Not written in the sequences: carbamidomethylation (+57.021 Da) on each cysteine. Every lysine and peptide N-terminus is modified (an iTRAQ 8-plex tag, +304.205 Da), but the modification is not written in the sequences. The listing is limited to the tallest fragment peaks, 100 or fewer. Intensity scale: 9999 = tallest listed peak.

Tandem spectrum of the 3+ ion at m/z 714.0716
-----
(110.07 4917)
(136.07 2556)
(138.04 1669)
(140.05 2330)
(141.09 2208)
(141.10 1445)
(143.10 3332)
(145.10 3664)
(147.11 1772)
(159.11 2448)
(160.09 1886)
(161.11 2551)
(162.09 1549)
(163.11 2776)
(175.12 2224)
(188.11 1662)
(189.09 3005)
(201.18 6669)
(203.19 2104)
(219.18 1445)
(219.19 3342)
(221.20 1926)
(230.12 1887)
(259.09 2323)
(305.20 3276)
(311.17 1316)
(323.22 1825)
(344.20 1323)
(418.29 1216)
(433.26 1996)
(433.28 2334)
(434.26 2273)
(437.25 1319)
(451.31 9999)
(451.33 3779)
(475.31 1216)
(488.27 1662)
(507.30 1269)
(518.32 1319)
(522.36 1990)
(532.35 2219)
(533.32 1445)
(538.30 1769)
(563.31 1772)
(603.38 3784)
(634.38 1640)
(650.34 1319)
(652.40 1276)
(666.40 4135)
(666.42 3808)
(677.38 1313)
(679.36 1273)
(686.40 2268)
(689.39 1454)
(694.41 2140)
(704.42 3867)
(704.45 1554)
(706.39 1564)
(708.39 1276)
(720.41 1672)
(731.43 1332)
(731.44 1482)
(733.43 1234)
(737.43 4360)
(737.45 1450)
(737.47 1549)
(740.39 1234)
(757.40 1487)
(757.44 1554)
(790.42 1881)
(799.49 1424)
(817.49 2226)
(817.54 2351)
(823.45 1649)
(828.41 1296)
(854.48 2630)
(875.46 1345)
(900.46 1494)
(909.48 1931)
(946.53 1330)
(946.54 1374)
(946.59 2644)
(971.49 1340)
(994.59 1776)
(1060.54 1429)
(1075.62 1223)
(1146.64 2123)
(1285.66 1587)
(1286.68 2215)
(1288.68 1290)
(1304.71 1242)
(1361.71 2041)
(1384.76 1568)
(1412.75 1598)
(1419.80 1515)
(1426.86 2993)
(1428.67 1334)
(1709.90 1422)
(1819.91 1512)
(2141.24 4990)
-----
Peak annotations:
ion	m/z
y1 +K	451.31
y3 +SQ	666.40
y4 +A	737.45
y7 +GTV	994.59
y8(2+) +A	533.32
y14(2+)	854.48
b3 +QVA	603.38
b4 +T	704.42
b5 +L	817.49
b6 +E	946.54
b8 +EA	1146.64
b10 +GT	1304.71
y4-NH3	720.41
b4-H2O	686.40
b5-H2O	799.49
b10-H2O	1286.68
parent-NH3(3+)	708.39
Peptide: QVATLEEAGTVASQK, confident
Modifications: only the fixed ones
Molecular formula: C78[13C]14H158N24[15N]2O31
Measured neutral mass: 2139.193 Da

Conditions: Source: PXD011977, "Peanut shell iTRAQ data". This one is from Arachis hypogaea. Recorded for this sample: run type: fraction series; material: shell; extract: high-pH reversed-phase peptide fraction; itraq channels: mixed treatment conditions. The proteins underwent trypsin digestion. Mass spectrometer: TripleTOF 5600.